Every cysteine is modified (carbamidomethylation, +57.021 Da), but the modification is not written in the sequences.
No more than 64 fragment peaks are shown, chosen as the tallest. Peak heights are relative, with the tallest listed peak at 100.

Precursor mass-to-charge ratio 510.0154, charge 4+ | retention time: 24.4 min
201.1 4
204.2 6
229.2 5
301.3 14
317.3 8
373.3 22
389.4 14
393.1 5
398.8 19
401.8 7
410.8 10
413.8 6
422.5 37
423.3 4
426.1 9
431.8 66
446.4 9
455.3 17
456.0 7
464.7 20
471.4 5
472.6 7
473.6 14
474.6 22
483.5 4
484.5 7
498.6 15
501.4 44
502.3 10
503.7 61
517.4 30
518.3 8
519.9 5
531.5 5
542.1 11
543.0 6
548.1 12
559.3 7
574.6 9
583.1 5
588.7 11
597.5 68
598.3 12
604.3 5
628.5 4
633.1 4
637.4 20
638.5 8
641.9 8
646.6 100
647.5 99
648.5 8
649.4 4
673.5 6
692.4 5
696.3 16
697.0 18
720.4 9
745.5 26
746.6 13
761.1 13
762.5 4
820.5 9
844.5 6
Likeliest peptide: KVADYAHDHGVVVEAELGK - near certain
Molecular formula: C90H141N25O29; Theoretical neutral mass: 2036.0327 Da; Share of listed intensity explained: 44%
Interpreted peaks: 204.2 -> y2; 317.3 -> y3; 373.3 -> y7++; 398.8 -> b11+++; 431.8 -> b12+++; 446.4 -> y4; 472.6 -> y9++; 517.4 -> y5; 518.3 -> y5 isotope; 542.1 -> y15+++; 548.1 -> b10++; 559.3 -> b5-H2O; 574.6 -> b16+++ or y16-H2O+++; 597.5 -> b11++; 628.5 -> y6-H2O; 646.6 -> y6 or b12++; 696.3 -> b13++; 745.5 -> y7; 746.6 -> y7 isotope; 761.1 -> b14++; 844.5 -> y8

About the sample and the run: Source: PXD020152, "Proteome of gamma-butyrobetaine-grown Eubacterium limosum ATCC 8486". Sample: Eubacterium limosum. Experimental condition: strain: ATCC 8486; genome: CP019962.1; material: cells; treatment: gamma-butyrobetaine as growth substrate; dose: 50 mM; medium: defined anaerobic low salt medium. enzyme=trypsin. For these measurements the instrument was Orbitrap Fusion. Low-resolution MS/MS; allow 0.5 m/z on fragment masses.